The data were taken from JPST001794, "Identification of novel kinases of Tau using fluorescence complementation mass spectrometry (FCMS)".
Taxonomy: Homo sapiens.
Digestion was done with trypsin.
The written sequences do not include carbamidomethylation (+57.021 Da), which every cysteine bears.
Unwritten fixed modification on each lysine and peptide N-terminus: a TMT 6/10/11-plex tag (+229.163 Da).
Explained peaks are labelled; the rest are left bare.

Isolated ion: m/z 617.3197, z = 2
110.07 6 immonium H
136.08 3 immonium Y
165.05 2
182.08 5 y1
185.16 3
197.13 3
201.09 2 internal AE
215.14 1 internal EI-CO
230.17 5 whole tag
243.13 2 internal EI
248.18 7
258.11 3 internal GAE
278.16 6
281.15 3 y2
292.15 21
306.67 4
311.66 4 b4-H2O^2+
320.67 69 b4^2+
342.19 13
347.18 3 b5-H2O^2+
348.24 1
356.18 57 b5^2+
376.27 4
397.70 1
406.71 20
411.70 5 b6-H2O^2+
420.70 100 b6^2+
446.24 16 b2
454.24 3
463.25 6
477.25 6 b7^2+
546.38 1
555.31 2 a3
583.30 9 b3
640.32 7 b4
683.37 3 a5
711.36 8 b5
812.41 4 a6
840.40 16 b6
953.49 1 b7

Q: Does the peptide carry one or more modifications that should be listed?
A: The answer is no.

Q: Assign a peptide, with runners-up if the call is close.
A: TDHGAEIVY
Confidence: 0.99

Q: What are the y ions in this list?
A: y1 and y2.

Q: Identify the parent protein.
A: Microtubule-associated protein tau (MAPT, P10636), residues 703 to 711.

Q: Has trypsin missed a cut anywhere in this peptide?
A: Zero.

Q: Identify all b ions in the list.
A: b2, b3, b4, b5, b6 and b7.